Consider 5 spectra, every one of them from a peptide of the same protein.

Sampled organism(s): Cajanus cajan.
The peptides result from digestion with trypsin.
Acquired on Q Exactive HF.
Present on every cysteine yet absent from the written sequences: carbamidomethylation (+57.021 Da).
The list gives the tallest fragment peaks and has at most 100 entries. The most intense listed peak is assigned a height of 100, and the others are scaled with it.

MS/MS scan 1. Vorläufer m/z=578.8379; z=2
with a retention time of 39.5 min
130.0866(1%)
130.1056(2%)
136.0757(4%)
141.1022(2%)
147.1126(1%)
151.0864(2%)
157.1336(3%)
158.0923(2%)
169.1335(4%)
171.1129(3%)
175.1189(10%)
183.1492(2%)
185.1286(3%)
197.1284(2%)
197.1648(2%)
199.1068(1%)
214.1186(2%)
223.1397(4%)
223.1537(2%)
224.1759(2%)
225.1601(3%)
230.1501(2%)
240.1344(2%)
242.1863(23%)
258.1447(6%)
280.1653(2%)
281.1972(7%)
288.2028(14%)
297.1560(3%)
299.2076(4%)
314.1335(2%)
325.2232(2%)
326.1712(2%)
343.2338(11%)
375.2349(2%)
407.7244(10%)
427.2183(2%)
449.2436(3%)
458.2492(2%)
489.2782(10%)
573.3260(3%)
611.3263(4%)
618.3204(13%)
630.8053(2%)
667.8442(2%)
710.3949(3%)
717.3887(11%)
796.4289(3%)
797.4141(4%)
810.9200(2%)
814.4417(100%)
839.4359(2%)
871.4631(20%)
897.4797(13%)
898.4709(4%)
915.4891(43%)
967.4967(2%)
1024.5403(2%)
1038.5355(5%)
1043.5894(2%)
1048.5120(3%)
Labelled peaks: 814.4417 is y7, 915.4891 is y8, 242.1863 is b2, 288.2028 is y2, 618.3204 is y5, 897.4797 is y8-H2O, 717.3887 is y6, 343.2338 is b3, 407.7244 is y7++, 175.1189 is y1, 489.2782 is y4, 797.4141 is y7-NH3, 169.1335 is internal PV-CO, 898.4709 is y8-NH3, 225.1601 is b2-NH3, 449.2436 is y8-H2O++, 171.1129 is internal TP-CO, 796.4289 is y7-H2O, 158.0923 is y1-NH3, 458.2492 is y8++, 326.1712 is internal PVE, 197.1284 is internal PV, 230.1501 is internal KT, 1043.5894 is y9, 375.2349 is y3, 427.2183 is internal TPVE, 325.2232 is b3-H2O, 224.1759 is b2-H2O, 199.1068 is internal TP
Candidate: LKTPVENSLR (0.99)

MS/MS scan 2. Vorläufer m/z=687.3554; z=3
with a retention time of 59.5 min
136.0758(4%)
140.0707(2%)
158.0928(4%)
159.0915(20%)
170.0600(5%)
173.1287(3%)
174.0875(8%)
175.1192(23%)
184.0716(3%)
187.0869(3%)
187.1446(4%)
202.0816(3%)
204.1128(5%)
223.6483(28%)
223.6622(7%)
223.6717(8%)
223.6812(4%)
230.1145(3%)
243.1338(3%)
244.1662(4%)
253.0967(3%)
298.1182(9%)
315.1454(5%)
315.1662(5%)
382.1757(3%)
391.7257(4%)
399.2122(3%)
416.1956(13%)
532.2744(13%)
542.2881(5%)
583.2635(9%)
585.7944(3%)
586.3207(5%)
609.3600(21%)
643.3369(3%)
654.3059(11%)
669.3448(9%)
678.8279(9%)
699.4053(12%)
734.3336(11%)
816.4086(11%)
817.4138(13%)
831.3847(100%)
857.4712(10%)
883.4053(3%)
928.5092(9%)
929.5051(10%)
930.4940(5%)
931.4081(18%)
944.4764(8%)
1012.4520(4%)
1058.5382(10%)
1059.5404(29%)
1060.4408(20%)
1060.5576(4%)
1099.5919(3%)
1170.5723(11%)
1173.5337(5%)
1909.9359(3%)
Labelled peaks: 831.3847 is y7, 175.1192 is y1, 416.1956 is y7++, 532.2744 is y4, 699.4053 is b6, 734.3336 is y6, 929.5051 is b9 isotope, 857.4712 is b8, 928.5092 is b9, 944.4764 is y8, 315.1454 is y5-H2O++, 586.3207 is b5, 158.0928 is y1-NH3, 391.7257 is b7-H2O++, 230.1145 is internal TGA
Candidate: KQDITITGASTLPSDEVER (0.99)

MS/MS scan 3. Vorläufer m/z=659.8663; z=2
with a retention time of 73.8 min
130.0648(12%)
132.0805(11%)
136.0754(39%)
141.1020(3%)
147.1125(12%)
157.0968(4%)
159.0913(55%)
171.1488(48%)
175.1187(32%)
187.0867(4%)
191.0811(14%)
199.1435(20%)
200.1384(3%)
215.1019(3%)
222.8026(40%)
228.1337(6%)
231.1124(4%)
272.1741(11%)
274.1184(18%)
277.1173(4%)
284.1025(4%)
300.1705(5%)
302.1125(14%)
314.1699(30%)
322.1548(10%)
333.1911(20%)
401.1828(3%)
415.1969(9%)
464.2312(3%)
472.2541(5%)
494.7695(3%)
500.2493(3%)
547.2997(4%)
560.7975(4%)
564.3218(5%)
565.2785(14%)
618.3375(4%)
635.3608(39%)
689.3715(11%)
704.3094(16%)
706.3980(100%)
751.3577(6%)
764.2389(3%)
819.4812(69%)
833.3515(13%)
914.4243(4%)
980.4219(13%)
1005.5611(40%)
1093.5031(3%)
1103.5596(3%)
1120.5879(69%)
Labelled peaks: 706.3980 is y6, 1120.5879 is y9, 819.4812 is y7, 159.0913 is W immonium, 171.1488 is a2, 1005.5611 is y8, 635.3608 is y5, 175.1187 is y1, 314.1699 is b3, 199.1435 is b2, 274.1184 is internal DW-CO, 302.1125 is internal DW, 689.3715 is y6-NH3, 272.1741 is internal WL-CO, 415.1969 is internal DWL, 564.3218 is y4, 472.2541 is a4, 300.1705 is internal WL, 560.7975 is y9++, 618.3375 is y5-NH3, 547.2997 is y4-NH3, 401.1828 is internal VDW, 494.7695 is y8-NH3++, 500.2493 is b4, 1103.5596 is y9-NH3, 215.1019 is internal VD
Candidate: VVDWLAANFKR (0.99)

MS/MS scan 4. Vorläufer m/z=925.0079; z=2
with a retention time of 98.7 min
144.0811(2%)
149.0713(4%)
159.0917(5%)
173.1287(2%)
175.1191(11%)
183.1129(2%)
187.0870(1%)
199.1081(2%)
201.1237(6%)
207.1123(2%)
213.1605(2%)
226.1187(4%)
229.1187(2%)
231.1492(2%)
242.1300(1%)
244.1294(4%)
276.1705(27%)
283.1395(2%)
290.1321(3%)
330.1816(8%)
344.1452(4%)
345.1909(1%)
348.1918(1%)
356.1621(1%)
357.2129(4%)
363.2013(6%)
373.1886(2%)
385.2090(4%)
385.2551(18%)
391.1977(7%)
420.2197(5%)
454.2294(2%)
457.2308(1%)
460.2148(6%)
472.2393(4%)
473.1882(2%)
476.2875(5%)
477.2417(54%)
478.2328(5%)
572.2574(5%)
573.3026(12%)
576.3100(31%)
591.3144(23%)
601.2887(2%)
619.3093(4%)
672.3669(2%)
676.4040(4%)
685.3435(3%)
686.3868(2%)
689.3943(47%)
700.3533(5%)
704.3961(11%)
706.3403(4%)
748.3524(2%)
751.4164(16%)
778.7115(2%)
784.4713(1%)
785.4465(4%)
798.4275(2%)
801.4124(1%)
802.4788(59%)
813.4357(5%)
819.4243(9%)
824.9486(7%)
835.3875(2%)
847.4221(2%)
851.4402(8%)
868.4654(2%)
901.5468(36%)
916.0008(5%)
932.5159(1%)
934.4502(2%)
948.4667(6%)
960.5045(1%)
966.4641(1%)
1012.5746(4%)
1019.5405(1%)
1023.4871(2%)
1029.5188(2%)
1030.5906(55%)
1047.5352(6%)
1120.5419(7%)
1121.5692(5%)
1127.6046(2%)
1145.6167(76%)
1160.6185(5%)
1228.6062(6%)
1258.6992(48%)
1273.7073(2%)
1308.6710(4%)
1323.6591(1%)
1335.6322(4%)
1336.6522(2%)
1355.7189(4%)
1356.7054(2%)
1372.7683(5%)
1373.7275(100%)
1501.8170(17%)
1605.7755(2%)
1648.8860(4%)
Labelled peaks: 1373.7275 is y13, 1145.6167 is y11, 802.4788 is y8, 1030.5906 is y10, 477.2417 is y5, 1258.6992 is y12, 689.3943 is y7, 901.5468 is y9, 576.3100 is y6, 276.1705 is internal FK, 591.3144 is b5, 1501.8170 is y14, 751.4164 is y14++, 175.1191 is y1, 704.3961 is b6, 819.4243 is b7, 330.1816 is b3-H2O, 391.1977 is internal FKD, 824.9486 is y15++, 1047.5352 is b9, 201.1237 is b2, 460.2148 is y5-NH3, 363.2013 is y3, 948.4667 is b8, 420.2197 is y4, 476.2875 is b4, 1160.6185 is b10, 478.2328 is internal SFKD, 1372.7683 is b12, 916.0008 is prec-H2O++, 472.2393 is internal KDLD, 1648.8860 is y15, 244.1294 is internal KD, 357.2129 is internal KDL, 1012.5746 is y10-H2O, 344.1452 is internal DLD, 676.4040 is a6, 785.4465 is y8-NH3, 1273.7073 is b11, 868.4654 is y16++, 229.1187 is internal DL, 473.1882 is internal DLDE, 1356.7054 is y13-NH3, 672.3669 is y7-NH3, 213.1605 is internal VI, 173.1287 is a2, 183.1129 is b2-H2O, 1029.5188 is b9-H2O, 686.3868 is b6-H2O, 1127.6046 is y11-H2O, 348.1918 is b3, 1019.5405 is a9, 784.4713 is y8-H2O, 345.1909 is y3-H2O, 801.4124 is b7-H2O, 457.2308 is internal LDEV
Candidate: LSFKDLDEVILVGGSTR (0.99)

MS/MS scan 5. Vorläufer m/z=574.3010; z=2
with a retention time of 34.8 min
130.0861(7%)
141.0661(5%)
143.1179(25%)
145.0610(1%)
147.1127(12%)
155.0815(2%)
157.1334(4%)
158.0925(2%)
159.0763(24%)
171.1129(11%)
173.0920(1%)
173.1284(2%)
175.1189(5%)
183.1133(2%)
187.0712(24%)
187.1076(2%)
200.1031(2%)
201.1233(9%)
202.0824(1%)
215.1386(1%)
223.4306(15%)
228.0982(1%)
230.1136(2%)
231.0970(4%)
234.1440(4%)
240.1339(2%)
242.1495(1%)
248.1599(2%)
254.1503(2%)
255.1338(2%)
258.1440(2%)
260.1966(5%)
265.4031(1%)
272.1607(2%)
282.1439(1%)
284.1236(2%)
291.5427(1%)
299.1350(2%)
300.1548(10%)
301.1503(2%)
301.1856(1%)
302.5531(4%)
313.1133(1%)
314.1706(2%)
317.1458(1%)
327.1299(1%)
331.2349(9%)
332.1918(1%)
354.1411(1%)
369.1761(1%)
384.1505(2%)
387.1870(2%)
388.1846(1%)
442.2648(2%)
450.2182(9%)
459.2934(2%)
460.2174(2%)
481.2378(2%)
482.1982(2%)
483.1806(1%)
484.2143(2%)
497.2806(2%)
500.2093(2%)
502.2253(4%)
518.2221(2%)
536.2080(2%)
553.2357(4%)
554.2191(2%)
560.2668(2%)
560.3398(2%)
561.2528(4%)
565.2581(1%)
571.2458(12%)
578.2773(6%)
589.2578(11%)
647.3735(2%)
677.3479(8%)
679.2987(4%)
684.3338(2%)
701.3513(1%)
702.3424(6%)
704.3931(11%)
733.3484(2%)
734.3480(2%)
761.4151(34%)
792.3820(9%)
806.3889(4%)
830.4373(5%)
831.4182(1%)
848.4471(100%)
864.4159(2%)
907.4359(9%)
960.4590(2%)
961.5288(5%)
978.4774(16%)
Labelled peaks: 848.4471 is y9, 761.4151 is y8, 159.0763 is a2, 187.0712 is b2, 147.1127 is y1, 704.3931 is y7, 300.1548 is b3, 331.2349 is y3, 201.1233 is internal IS, 130.0861 is y1-NH3, 830.4373 is y9-H2O, 260.1966 is y2, 961.5288 is y10, 240.1339 is internal ISG-H2O, 442.2648 is y4-NH3, 173.1284 is internal IS-CO, 560.3398 is y5, 272.1607 is a3, 301.1503 is internal TQA, 647.3735 is y6, 459.2934 is y4, 230.1136 is internal TQ, 200.1031 is internal QA, 387.1870 is b4, 258.1440 is internal ISG, 299.1350 is internal STQ-H2O, 183.1133 is internal IS-H2O, 388.1846 is internal STQA, 831.4182 is y9-NH3, 282.1439 is b3-H2O, 202.0824 is internal SGG, 145.0610 is internal SG, 317.1458 is internal STQ, 369.1761 is b4-H2O
Candidate: DAISGGSTQAIK (0.99)

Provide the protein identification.
Stromal 70 kDa heat shock-related protein, chloroplastic (KK1_017786, A0A151T835).

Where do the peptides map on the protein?
VVDWLAANFKR (280-290), LKTPVENSLR (360-369), LSFKDLDEVILVGGSTR (373-389), KQDITITGASTLPSDEVER (540-558), DAISGGSTQAIK (618-629).

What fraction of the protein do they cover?
69 of 689 residues covered (10%).